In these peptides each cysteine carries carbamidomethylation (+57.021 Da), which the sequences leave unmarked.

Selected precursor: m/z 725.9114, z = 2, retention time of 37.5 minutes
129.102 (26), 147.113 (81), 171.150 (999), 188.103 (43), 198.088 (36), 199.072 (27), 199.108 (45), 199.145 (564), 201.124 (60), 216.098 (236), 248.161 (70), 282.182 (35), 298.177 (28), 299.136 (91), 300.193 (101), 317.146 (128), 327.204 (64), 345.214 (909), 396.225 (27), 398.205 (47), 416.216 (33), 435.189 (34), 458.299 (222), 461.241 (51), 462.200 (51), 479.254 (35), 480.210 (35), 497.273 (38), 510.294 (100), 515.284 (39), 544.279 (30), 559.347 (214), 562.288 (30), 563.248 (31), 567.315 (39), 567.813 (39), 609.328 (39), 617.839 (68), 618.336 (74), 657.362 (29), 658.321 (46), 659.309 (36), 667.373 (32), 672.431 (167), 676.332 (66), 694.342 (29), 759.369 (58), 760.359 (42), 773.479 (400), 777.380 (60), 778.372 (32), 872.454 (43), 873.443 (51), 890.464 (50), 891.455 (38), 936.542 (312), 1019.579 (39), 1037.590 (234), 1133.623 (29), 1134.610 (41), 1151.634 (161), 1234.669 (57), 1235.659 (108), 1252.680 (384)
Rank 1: VVTNTYTLTLPTK, almost certain
PTMs: none
Formula: C66H111N15O21
Mass error: +0.2 ppm
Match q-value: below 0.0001
Neutral mass: 1449.808 Da
Peak assignments: y1 (147.113); y2 (248.161); y3 (345.214); y4 (458.299); y5 (559.347); y6 (672.431); y7 (773.479); y8 (936.542); y9 (1037.590); y10 (1151.634); y11 (1252.680); b2 (199.145); b3 (300.193); b5 (515.284); y1-H2O (129.102); y3-H2O (327.204); y9-H2O (1019.579); y9-H2O²⁺ (510.294); y10-H2O (1133.623); y10-NH3 (1134.610); y10-H2O²⁺ (567.315); y10-NH3²⁺ (567.813); y11-H2O (1234.669); y11-NH3 (1235.659); y11-H2O²⁺ (617.839); y11-NH3²⁺ (618.336); y12-H2O²⁺ (667.373); b3-H2O (282.182); b4-H2O (396.225); b5-H2O (497.273); a2 (171.150); int. TN-CO (188.103); int. TN-H2O (198.088); int. PT (199.108); int. VT (201.124); int. TN (216.098); int. TNT-H2O (299.136); int. TNT (317.146); int. VTNT (416.216); int. TYTL (479.254); int. TNTY (480.210)

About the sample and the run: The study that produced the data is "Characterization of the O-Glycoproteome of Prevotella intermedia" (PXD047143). Biological source: Prevotella intermedia ATCC 25611 = DSM 20706. Experimental condition: strain: ATCC 25611. The proteins were cleaved with trypsin. Instrument: Orbitrap Fusion Lumos.